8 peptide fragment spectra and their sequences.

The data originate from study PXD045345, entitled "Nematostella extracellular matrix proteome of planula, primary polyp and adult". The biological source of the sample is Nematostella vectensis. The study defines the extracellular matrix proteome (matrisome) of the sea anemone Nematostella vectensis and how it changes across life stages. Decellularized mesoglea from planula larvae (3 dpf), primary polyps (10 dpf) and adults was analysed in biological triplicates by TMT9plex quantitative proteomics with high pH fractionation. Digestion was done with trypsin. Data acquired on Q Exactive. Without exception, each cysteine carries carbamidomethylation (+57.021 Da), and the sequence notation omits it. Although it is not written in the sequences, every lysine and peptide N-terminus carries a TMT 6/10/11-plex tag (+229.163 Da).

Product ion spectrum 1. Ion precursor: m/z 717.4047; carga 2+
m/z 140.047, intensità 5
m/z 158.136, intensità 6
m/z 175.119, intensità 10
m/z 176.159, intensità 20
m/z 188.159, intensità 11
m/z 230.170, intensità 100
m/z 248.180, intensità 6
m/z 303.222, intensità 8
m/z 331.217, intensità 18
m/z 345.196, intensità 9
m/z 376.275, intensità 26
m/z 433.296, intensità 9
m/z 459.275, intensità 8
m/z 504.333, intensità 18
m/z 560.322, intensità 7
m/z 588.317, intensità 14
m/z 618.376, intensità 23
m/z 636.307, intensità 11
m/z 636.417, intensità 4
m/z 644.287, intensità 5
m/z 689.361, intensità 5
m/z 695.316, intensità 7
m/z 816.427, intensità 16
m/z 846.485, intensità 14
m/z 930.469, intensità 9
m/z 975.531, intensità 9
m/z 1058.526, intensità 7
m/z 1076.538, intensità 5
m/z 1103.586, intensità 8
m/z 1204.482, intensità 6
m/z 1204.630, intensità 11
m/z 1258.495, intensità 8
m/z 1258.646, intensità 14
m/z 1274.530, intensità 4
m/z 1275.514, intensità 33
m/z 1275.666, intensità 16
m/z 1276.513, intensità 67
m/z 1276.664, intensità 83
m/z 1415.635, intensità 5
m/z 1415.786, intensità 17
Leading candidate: TQEEVNQK
ID confidence: very high
Measured neutral mass: 1432.795 Da
Residues whose order the peaks leave open: E4-V5
Peak labels: 376.275 y1, 504.333 y2, 618.376 y3, 846.485 y5, 975.531 y6, 1103.586 y7, 331.217 b1, 459.275 b2, 588.317 b3, 816.427 b5, 930.469 b6, 1058.526 b7, 303.222 a1, 560.322 a3, 230.170 tag ion

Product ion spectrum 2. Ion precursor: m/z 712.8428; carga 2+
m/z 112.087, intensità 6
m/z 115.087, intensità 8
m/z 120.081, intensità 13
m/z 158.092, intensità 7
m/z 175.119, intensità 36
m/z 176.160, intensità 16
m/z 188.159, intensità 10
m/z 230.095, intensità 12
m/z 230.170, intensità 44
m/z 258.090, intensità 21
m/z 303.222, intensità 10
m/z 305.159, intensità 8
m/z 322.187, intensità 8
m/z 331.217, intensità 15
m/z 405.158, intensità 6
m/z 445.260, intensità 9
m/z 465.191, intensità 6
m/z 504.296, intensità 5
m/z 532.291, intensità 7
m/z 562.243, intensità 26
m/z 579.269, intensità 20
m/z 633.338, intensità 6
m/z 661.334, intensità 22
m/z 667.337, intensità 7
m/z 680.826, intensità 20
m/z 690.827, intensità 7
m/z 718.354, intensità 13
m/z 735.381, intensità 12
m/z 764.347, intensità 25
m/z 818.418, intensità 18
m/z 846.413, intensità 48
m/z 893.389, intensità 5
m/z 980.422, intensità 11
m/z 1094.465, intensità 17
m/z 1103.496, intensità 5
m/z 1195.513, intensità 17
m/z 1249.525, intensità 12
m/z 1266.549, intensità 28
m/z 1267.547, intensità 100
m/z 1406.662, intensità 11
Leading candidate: TNSEGQPCFR
ID confidence: very high
Measured neutral mass: 1423.671 Da
Residues whose order the peaks leave open: P7-C8
Peak labels: 175.119 y1, 322.187 y2, 579.269 y4, 764.347 y6, 893.389 y7, 980.422 y8, 1094.465 y9, 331.217 b1, 445.260 b2, 532.291 b3, 661.334 b4, 718.354 b5, 846.413 b6, 1103.496 b8, 158.092 y1-NH3, 305.159 y2-NH3, 465.191 y3-NH3, 562.243 y4-NH3, 303.222 a1, 504.296 a3, 633.338 a4, 818.418 a6, 230.095 internal PC-CO, 258.090 internal PC, 405.158 internal PCF, 112.087 R-NH3 immonium, 120.081 F immonium, 230.170 tag ion

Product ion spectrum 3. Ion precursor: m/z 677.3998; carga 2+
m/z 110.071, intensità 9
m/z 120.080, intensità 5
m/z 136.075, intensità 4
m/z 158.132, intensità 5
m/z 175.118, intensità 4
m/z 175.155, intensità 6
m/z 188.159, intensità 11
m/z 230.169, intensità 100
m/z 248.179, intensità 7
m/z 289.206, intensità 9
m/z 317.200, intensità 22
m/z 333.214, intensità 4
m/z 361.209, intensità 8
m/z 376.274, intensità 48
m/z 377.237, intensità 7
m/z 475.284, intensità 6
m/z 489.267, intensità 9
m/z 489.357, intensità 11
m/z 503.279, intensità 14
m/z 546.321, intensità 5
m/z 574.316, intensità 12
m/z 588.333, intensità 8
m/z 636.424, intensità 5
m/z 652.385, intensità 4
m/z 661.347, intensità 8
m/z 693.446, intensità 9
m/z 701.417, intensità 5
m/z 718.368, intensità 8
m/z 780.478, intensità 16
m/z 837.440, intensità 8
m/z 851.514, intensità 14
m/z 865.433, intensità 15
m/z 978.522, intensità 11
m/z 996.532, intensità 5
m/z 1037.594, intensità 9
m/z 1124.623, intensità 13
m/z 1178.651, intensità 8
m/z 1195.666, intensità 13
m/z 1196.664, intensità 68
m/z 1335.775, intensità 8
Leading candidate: SWASGFIK
ID confidence: very high
Measured neutral mass: 1352.785 Da
Residues whose order the peaks leave open: none
Peak labels: 376.274 y1, 489.357 y2, 636.424 y3, 693.446 y4, 780.478 y5, 851.514 y6, 1037.594 y7, 317.200 b1, 503.279 b2, 574.316 b3, 661.347 b4, 718.368 b5, 865.433 b6, 978.522 b7, 289.206 a1, 475.284 a2, 546.321 a3, 837.440 a6, 120.080 F immonium, 230.169 tag ion

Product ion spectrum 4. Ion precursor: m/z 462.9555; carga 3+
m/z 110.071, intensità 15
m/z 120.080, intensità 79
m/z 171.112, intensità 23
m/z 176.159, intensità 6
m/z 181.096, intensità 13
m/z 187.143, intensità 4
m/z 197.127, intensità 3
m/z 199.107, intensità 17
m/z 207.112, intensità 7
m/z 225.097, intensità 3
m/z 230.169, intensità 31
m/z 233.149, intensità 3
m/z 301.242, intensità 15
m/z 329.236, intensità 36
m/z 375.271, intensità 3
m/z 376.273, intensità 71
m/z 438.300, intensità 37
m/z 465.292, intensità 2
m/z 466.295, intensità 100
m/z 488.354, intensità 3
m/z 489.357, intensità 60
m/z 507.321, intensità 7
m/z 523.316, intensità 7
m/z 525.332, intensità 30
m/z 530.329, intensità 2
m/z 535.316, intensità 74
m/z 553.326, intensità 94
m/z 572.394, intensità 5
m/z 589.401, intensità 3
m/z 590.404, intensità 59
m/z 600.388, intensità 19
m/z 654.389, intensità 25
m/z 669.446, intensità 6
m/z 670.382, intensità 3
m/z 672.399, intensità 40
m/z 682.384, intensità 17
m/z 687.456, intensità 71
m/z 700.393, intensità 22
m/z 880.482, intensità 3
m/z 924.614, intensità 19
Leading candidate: VHSFPTIK
ID confidence: very high
Measured neutral mass: 1385.845 Da
Residues whose order the peaks leave open: none
Peak labels: 376.273 y1, 489.357 y2, 590.404 y3, 687.456 y4, 329.236 b1, 466.295 b2, 553.326 b3, 700.393 b4, 572.394 y3-H2O, 669.446 y4-H2O, 535.316 b3-H2O, 682.384 b4-H2O, 880.482 b6-H2O, 301.242 a1, 438.300 a2, 525.332 a3, 672.399 a4, 171.112 internal PT-CO, 181.096 internal PT-H2O, 199.107 internal PT, 225.097 internal HS, 110.071 H immonium, 120.080 F immonium, 230.169 tag ion

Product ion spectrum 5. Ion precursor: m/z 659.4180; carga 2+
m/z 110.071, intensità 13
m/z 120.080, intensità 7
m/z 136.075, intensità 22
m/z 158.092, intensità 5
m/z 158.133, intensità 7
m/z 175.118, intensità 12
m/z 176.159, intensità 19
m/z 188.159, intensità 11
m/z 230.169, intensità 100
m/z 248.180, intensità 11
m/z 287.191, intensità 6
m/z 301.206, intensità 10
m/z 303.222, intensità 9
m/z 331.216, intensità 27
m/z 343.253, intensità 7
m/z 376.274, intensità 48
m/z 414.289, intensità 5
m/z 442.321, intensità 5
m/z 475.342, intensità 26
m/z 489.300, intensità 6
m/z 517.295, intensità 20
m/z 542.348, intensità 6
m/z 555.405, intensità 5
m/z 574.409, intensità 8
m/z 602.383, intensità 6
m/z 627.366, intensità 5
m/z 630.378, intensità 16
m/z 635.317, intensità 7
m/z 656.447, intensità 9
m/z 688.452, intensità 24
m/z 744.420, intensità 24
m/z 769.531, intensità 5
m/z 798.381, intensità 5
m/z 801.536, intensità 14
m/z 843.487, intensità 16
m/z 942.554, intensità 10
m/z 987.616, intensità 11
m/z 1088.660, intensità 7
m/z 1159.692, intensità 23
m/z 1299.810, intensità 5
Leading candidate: TWINVVK
ID confidence: very high
Measured neutral mass: 1316.821 Da
Residues whose order the peaks leave open: none
Peak labels: 376.274 y1, 475.342 y2, 574.409 y3, 688.452 y4, 801.536 y5, 987.616 y6, 331.216 b1, 517.295 b2, 630.378 b3, 744.420 b4, 843.487 b5, 942.554 b6, 303.222 a1, 489.300 a2, 602.383 a3, 230.169 tag ion

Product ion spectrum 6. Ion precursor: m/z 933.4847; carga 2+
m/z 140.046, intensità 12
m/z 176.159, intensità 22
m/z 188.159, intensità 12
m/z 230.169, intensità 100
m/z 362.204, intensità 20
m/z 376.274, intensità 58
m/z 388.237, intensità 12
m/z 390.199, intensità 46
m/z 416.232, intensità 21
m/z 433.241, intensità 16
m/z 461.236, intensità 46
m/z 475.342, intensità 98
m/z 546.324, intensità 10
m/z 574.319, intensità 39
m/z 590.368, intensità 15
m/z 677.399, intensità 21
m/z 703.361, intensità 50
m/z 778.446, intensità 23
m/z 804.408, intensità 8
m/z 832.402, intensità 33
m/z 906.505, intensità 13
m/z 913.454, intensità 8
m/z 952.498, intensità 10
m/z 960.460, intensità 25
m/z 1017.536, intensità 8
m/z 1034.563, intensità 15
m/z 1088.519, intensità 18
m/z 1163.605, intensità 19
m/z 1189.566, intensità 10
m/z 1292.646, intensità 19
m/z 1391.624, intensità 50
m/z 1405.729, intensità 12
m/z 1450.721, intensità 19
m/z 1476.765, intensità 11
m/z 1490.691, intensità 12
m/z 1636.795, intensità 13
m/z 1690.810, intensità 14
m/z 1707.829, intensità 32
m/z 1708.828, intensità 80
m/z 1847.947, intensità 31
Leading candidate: CALEEQQTSDVK
ID confidence: very high
Measured neutral mass: 1864.955 Da
Residues whose order the peaks leave open: none
Peak labels: 376.274 y1, 475.342 y2, 590.368 y3, 677.399 y4, 778.446 y5, 906.505 y6, 1034.563 y7, 1163.605 y8, 1292.646 y9, 1405.729 y10, 1476.765 y11, 390.199 b1, 461.236 b2, 574.319 b3, 703.361 b4, 832.402 b5, 960.460 b6, 1088.519 b7, 1189.566 b8, 1391.624 b10, 1490.691 b11, 1017.536 y7-NH3, 362.204 a1, 433.241 a2, 546.324 a3, 804.408 a5, 230.169 tag ion

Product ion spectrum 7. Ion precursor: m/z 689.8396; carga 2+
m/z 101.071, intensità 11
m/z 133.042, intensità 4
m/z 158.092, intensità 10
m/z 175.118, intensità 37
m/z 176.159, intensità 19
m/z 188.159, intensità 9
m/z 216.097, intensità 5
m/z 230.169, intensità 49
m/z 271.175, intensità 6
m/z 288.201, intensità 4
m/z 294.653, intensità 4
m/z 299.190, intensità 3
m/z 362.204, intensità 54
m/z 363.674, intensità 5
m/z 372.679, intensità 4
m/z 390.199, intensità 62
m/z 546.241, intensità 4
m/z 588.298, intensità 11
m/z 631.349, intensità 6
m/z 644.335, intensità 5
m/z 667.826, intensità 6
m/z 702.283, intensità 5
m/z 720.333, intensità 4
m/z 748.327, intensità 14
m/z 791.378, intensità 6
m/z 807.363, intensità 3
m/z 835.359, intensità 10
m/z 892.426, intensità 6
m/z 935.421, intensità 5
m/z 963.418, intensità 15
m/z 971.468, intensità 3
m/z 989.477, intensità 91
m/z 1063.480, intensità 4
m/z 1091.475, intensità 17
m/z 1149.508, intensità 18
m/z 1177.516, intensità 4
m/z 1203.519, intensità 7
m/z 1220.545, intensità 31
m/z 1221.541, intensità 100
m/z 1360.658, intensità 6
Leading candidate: CPTCSQQIR
ID confidence: very high
Measured neutral mass: 1377.665 Da
Residues whose order the peaks leave open: none
Peak labels: 175.118 y1, 288.201 y2, 631.349 y5, 791.378 y6, 892.426 y7, 989.477 y8, 390.199 b1, 588.298 b3, 748.327 b4, 835.359 b5, 963.418 b6, 1091.475 b7, 158.092 y1-NH3, 271.175 y2-NH3, 971.468 y8-H2O, 362.204 a1, 720.333 a4, 807.363 a5, 935.421 a6, 1063.480 a7, 216.097 internal SQ, 702.283 internal PTCSQQ, 101.071 Q immonium, 133.042 C(cam) immonium, 230.169 tag ion

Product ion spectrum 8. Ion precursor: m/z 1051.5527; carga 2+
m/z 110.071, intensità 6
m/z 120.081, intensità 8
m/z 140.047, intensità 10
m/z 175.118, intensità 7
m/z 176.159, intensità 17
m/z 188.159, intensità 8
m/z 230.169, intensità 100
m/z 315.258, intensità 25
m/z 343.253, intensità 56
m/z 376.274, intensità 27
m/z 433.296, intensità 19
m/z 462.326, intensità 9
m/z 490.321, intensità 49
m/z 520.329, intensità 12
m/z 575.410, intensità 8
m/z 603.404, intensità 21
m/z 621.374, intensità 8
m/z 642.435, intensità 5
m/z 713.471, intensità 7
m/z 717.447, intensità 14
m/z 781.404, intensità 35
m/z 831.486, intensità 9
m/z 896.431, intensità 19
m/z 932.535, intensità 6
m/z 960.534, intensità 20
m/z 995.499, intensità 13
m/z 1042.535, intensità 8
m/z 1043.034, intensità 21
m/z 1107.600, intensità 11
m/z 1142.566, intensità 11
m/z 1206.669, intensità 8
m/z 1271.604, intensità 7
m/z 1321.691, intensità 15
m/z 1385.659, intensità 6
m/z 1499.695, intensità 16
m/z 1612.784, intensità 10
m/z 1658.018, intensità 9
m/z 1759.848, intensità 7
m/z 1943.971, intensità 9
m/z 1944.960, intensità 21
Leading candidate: LFINNEFVDCTSGK
ID confidence: very high
Measured neutral mass: 2101.091 Da
Residues whose order the peaks leave open: none
Peak labels: 376.274 y1, 433.296 y2, 520.329 y3, 621.374 y4, 781.404 y5, 896.431 y6, 995.499 y7, 1142.566 y8, 1271.604 y9, 1385.659 y10, 1499.695 y11, 1612.784 y12, 1759.848 y13, 343.253 b1, 490.321 b2, 603.404 b3, 717.447 b4, 831.486 b5, 960.534 b6, 1107.600 b7, 1206.669 b8, 1321.691 b9, 315.258 a1, 462.326 a2, 575.410 a3, 932.535 a6, 1042.535 parent-H2O++, 1043.034 parent-NH3++, 120.081 F immonium, 230.169 tag ion